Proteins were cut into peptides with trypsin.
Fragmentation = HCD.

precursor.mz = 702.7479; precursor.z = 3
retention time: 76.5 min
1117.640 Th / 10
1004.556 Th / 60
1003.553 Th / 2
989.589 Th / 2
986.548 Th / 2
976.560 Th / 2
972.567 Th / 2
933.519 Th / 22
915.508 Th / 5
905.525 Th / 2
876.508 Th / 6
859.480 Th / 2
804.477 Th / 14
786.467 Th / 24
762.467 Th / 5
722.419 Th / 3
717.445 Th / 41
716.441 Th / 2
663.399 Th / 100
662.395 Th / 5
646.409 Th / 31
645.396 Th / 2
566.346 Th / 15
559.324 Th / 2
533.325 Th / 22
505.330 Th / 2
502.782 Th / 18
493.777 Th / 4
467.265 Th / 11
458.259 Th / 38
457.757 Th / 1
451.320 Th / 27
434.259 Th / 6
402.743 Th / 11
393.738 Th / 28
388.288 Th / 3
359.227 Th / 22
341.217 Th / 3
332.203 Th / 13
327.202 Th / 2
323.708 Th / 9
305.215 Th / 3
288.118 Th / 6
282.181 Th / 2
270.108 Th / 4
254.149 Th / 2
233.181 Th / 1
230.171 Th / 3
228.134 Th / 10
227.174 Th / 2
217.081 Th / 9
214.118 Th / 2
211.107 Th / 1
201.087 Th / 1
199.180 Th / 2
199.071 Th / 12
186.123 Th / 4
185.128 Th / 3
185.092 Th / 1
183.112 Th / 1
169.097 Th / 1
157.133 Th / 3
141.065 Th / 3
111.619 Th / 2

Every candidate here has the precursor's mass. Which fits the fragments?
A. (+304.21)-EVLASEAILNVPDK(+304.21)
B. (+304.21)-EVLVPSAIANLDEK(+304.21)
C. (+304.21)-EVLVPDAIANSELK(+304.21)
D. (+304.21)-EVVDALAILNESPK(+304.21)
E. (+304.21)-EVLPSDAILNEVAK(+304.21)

A, namely (+304.21)-EVLASEAILNVPDK(+304.21). Ion types: b and y; matched: 15 for A, 4 for B, 4 for C, 3 for D and 4 for E.

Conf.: 0.99
Matched peaks: 157.133 (int LA-CO), 185.128 (int LA), 186.123 (int NV-CO), 199.071 (int SE-H2O), 199.180 (int IL-CO), 201.087 (int EA), 214.118 (int NV), 217.081 (int SE), 227.174 (int IL), 228.134 (int LN), 270.108 (int ASE-H2O), 288.118 (int ASE), 305.215 (whole tag), 327.202 (int LNV), 332.203 (y3^2+), 341.217 (int ILN), 434.259 (b1), 451.320 (y1), 505.330 (a2), 533.325 (b2), 566.346 (y2), 646.409 (b3), 663.399 (y3), 717.445 (b4), 762.467 (y4), 786.467 (b5-H2O), 804.477 (b5), 859.480 (y5-NH3), 876.508 (y5), 905.525 (a6), 915.508 (b6-H2O), 933.519 (b6), 972.567 (y6-NH3), 976.560 (a7), 986.548 (b7-H2O), 989.589 (y6), 1004.556 (b7), 1117.640 (b8)